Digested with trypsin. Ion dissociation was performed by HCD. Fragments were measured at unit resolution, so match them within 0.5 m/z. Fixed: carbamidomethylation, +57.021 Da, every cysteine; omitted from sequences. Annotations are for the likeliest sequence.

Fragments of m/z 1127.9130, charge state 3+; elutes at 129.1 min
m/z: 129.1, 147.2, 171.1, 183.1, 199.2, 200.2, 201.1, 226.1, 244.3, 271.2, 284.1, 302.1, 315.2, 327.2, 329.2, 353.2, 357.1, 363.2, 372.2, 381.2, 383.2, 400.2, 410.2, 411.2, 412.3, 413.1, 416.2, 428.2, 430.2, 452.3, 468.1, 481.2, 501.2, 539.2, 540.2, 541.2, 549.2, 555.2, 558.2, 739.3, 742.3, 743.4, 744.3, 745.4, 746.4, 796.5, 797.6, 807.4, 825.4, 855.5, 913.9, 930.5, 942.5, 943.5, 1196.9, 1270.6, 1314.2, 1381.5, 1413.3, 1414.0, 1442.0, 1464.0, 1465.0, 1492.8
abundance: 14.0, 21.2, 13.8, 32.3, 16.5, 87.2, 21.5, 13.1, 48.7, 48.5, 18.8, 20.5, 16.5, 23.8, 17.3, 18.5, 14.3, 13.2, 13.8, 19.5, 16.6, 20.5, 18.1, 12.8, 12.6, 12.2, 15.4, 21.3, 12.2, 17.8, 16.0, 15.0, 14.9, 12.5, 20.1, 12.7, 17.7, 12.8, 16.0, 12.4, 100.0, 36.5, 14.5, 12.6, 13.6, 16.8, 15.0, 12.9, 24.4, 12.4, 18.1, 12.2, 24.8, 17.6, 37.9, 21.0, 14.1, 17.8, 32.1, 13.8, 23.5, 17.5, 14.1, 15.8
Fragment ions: y1-H2O 129.1; y1 147.2; b2-NH3 183.1; b2 200.2; y2-H2O 226.1; y2 244.3; b3 271.2; y3 315.2; b4-NH3 383.2; b4 400.2; y4 416.2; b5 501.2; b6-H2O 540.2; b6 558.2; b8-NH3 739.3; y7 742.3; y7 M+1 743.4; y15^2 796.5; b9-H2O 825.4; y8 855.5; y17^2 913.9; y9 942.5; y9 M+1 943.5; y23^2 1196.9; y24^2 1270.6; y25^2 1314.2; y14 1464.0; y14 M+1 1465.0
Peptide: AQAETGPTSFPSPVSVSM[Oxidation]KPDLPVSLPTQTAPK (0.99)
Modifications: oxidation on M18
Monoisotopic mass: 3380.7174 Da
Matched intensity: 56%
Bond coverage: 18 of 32
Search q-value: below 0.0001
Observed mass: 3380.717 Da
Order taken from the database: A1-Q2, P7-T8, P11-V16, S17-M18, P20-V24, P27-Q29